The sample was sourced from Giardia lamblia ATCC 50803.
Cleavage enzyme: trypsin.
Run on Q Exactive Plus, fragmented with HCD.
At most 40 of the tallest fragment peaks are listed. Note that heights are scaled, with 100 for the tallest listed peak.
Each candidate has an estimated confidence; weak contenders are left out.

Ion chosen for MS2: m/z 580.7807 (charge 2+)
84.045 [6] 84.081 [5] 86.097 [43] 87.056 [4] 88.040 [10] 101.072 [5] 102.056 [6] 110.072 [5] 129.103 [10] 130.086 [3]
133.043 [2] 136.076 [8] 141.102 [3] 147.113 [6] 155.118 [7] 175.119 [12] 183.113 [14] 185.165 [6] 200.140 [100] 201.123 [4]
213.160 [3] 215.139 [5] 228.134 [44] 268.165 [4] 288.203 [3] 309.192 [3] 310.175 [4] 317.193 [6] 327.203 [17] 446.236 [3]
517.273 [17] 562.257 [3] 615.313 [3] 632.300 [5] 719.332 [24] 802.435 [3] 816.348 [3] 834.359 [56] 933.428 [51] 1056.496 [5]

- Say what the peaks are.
  84.045	E-H2O immonium
86.097	L/I immonium
87.056	a1
88.040	D immonium
102.056	E immonium
175.119	y1
185.165	int. LV-CO
200.140	a2
213.160	int. LV
228.134	b2
309.192	b3-H2O
310.175	b3-NH3
317.193	y3
327.203	b3
446.236	y4
517.273	y5
632.300	y6
719.332	y7
816.348	y8-H2O
834.359	y8
933.428	y9

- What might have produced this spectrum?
    NLVDSDAEAAR [almost certain, 99%]

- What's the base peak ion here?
  The signal at m/z 200.140 is annotated a2: the first 2 residues (NL), charge 1+, minus CO.

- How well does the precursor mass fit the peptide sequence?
  The calculated m/z comes out at 580.7807, for an error of -0.1 ppm.

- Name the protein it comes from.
  Axoneme-associated protein GASP-180 (GL50803_0061565, A0A644EY22, Giardia intestinalis), residues 1194 to 1204 (other genes whose proteins hold it: 1).

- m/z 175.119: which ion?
  At m/z 175.119: y1, corresponding to the last residue (R), charge 1+.